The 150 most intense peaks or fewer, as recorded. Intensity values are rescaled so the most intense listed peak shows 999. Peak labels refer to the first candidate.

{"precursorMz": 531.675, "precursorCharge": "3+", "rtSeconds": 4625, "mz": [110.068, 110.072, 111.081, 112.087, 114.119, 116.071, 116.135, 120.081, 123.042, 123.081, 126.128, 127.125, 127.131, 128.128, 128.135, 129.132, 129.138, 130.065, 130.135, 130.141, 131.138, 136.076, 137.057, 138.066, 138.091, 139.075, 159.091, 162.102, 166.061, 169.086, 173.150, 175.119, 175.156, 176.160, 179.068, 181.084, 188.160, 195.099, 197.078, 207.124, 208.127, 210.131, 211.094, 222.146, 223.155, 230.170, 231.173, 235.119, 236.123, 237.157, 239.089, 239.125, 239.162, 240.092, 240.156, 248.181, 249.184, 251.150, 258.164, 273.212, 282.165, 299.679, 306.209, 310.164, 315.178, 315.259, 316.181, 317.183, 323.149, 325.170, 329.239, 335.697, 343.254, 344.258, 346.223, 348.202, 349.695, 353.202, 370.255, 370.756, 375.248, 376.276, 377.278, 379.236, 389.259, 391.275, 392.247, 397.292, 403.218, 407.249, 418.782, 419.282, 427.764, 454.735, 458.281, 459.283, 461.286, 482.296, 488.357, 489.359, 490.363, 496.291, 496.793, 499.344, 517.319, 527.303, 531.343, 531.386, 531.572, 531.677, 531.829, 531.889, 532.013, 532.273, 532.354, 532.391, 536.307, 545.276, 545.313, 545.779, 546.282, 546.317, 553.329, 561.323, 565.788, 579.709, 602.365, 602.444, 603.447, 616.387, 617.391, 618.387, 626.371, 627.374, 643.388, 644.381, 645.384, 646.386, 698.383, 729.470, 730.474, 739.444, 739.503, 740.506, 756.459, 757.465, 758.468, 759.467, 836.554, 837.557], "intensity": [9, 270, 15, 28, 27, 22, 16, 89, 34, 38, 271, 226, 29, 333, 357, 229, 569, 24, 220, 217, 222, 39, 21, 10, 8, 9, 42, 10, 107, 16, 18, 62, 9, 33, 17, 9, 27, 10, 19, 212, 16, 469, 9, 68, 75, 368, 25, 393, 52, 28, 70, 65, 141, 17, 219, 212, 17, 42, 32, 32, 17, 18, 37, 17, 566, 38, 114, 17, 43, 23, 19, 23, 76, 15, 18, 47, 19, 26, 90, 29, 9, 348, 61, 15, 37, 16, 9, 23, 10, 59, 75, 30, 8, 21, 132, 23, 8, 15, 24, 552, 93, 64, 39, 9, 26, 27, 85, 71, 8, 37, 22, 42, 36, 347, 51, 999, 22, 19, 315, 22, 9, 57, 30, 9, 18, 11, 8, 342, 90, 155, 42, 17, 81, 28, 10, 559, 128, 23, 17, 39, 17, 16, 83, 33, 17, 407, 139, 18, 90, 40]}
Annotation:
mz,ion
110.072,Imm-H
126.128,tag reporter
127.125,tag reporter
127.131,tag reporter
128.128,tag reporter
128.135,tag reporter
129.132,tag reporter
129.138,tag reporter
130.135,tag reporter
130.141,tag reporter
131.138,tag reporter
207.124,internal-PH-CO
208.127,internal-PH-CO iso1
223.155,internal-HI-CO
230.170,whole tag
231.173,whole tag iso1
235.119,internal-PH
236.123,internal-PH iso1
251.150,internal-HI
315.259,a1
343.254,b1
344.258,b1 iso1
348.202,internal-IPH
370.255,y4++
370.756,y4++ iso1
376.276,y1
377.278,y1 iso1
418.782,y5++
419.282,y5++ iso1
458.281,b2
459.283,b2 iso1
461.286,internal-IPHI
489.359,y2
490.363,y2 iso1
496.291,b7++
496.793,b7++ iso1
517.319,a3
527.303,b3-H2O
531.677,p+++
532.013,p+++ iso1
545.313,b3
546.317,b3 iso1
602.444,y3
603.447,y3 iso1
616.387,a4
617.391,a4 iso1
626.371,b4-H2O
627.374,b4-H2O iso1
644.381,b4
645.384,b4 iso1
646.386,b4 iso2
729.470,a5
730.474,a5 iso1
739.503,y4
740.506,y4 iso1
757.465,b5
758.468,b5 iso1
759.467,b5 iso2
836.554,y5
837.557,y5 iso1
Peptide call: (tmt)-IDSVIPHILK(tmt) (99%)
Calculated monoisotopic mass: 1592.0067 Da
Intensity explained: 62%
Backbone bonds with an ion: 9 of 9
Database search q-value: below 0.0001
Source protein: Nuclear receptor subfamily 2 group C member 1 (Nr2c1, Q505F1)
Position in protein: 566-575
Neutral mass: 1592.003 Da
Residues the ladder does not order: none

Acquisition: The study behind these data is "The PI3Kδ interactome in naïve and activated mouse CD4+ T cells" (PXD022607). The sample derives from Mus musculus. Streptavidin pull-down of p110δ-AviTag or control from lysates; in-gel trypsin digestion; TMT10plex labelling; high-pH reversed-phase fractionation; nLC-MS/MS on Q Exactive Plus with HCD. Sample conditions: material: CD4+ T cell blasts; extract: streptavidin affinity purification; mixed: p110δ-AviTag vs control pull-down, unstimulated vs TCR-stimulated. Digest: trypsin. Instrument = Q Exactive Plus; fragmentation = HCD.